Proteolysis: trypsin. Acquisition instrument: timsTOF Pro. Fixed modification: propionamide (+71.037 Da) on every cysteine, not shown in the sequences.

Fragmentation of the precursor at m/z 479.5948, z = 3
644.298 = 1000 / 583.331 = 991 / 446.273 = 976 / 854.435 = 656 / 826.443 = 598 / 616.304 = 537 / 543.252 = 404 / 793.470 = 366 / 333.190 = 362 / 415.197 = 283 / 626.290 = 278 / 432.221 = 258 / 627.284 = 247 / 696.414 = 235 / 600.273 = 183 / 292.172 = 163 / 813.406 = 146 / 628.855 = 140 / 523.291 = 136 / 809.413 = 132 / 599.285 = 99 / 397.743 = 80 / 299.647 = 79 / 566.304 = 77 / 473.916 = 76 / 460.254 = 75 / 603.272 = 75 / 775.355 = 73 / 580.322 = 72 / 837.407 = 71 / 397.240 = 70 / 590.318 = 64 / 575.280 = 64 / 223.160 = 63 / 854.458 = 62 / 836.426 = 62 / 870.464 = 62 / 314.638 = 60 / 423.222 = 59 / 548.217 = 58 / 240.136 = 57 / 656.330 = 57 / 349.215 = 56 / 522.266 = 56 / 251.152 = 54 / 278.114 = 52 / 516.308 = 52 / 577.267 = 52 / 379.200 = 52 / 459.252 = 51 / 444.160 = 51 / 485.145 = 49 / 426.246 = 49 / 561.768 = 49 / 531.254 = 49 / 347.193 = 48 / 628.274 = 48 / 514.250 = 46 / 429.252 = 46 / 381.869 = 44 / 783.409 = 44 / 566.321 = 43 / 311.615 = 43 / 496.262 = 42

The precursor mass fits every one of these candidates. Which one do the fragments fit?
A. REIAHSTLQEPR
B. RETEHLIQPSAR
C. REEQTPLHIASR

Option C, REEQTPLHIASR. b and y ions matched to peaks: 0 for A, 1 for B and 11 for C.

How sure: 0.99
Peak labels:
mz,ion
333.19,y3
446.27,y4
583.33,y5
292.17,y5++
696.41,y6
793.47,y7
397.24,y7++
415.20,b3
543.25,b4
644.30,b5
854.44,b7
429.25,y4-NH3
566.30,y5-NH3
626.29,b5-H2O
627.28,b5-NH3
836.43,b7-H2O
837.41,b7-NH3
616.30,a5
826.44,a7
473.92,prec-NH3+++
251.15,internal LH